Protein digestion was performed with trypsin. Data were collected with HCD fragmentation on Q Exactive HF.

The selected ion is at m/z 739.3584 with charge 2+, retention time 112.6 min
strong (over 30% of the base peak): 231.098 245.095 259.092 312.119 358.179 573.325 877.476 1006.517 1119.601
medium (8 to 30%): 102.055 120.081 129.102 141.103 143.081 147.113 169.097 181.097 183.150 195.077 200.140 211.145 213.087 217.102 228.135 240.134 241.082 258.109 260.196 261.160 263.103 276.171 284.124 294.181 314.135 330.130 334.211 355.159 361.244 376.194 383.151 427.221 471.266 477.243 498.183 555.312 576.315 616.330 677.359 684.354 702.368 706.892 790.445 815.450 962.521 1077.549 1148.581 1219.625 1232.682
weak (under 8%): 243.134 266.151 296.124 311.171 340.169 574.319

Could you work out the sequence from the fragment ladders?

Precursor m/z 739.3584, charge 2+, neutral mass 1476.702 Da.

y ladder from the C-terminus, baseline water + proton = 19.018:
y1 147.113: +128.095 = K
y2 260.196: +113.083 = L/I
y3 361.244: +101.048 = T
y5 573.325: +212.081 = a gap that could be D + P
y6 702.368: +129.043 = E
y7 815.450: +113.082 = L/I
y8 962.521: +147.071 = F
y9 1077.549: +115.028 = D
y10 1148.581: +71.032 = A
y11 1219.625: +71.044 = A
How far from the last y ion to MH+? 258.08 = maybe E + E

From the N-terminus, the b series, with one proton (1.007) as its origin:
b2 259.092: +258.085 = maybe E + E
b3 330.130: +71.038 = A

Together the steps give [258.085 Da]AADFLE[212.081 Da]TLK, with each open stretch written as its mass. Any L could be I.

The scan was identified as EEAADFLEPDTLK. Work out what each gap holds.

Gap 258.085 -> EE (258.085)
Gap 212.081 -> PD (212.080)
Its calculated mass is 1476.698 Da, and the precursor gives 1476.702.

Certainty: 0.99
Ions assigned: 147.113 -> y1 | 260.196 -> y2 | 361.244 -> y3 | 573.325 -> y5 | 702.368 -> y6 | 815.450 -> y7 | 962.521 -> y8 | 1077.549 -> y9 | 1148.581 -> y10 | 1219.625 -> y11 | 259.092 -> b2 | 330.130 -> b3 | 129.102 -> y1-H2O | 555.312 -> y5-H2O | 684.354 -> y6-H2O | 241.082 -> b2-H2O | 312.119 -> b3-H2O | 383.151 -> b4-H2O | 498.183 -> b5-H2O | 102.055 -> a1 | 231.098 -> a2 | 143.081 -> int. AA | 213.087 -> int. PD | 243.134 -> int. LE | 258.109 -> int. AAD | 261.160 -> int. FL | 263.103 -> int. DF | 296.124 -> int. PDT-H2O | 314.135 -> int. PDT | 427.221 -> int. PDTL | 120.081 -> immonium F